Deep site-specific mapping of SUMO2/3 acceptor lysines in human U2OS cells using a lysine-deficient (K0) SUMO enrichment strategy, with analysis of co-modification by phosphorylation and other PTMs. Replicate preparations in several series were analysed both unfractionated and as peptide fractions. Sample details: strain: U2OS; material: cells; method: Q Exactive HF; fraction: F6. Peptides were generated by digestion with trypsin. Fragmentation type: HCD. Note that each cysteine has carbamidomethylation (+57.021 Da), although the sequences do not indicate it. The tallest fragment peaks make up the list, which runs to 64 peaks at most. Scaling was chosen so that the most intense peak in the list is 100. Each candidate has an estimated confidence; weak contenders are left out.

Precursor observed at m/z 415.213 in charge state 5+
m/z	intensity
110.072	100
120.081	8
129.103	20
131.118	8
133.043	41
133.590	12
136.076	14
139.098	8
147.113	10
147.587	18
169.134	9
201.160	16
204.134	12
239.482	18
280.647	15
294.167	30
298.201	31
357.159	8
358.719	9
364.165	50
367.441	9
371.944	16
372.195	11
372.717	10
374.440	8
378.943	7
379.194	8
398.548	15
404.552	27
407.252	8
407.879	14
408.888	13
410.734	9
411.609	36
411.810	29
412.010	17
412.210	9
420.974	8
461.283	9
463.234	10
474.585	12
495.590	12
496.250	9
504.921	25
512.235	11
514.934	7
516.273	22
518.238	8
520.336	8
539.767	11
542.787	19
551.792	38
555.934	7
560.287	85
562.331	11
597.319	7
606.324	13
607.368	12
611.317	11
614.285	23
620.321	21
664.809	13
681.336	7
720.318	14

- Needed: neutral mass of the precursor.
  Neutral mass = 5 × (m/z − 1.00728) = 2071.029 Da.

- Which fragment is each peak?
  - y1, 147.113
- y2, 204.134
- y3, 364.165
- y4, 463.234
- y5, 560.287
- y5++, 280.647
- y6, 720.318
- y11++, 614.285
- y12++, 664.809
- y14+++, 518.238
- y15+++, 555.934
- b2, 294.167
- b2++, 147.587
- b3, 407.252
- b4, 520.336
- b5, 607.368
- b6++, 372.717
- b9++, 516.273
- b10++, 551.792
- b11++, 620.321
- b13+++, 504.921
- y1-H2O, 129.103
- b10-H2O++, 542.787
- b11-H2O++, 611.317
- parent-H2O^5, 411.609
- parent-NH3^5, 411.810
- int(CPV), 357.159
- Imm-H, 110.072
- Imm-C(cam), 133.043
- parent-NH3^5 iso1, 412.010
- parent-NH3^5 iso2, 412.210

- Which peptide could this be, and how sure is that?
    RHLISHTGEAHLCPVCGK [very high]

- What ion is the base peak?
  The ion observed at m/z 110.072 is Imm-H. It represents the immonium ion of histidine.

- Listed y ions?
  y1, y2, y3, y4, y5, y6, y11, y12, y14 and y15.

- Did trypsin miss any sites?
  1, C-terminal to R1.

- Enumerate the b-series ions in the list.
  b2, b3, b4, b5, b6, b9, b10, b11 and b13.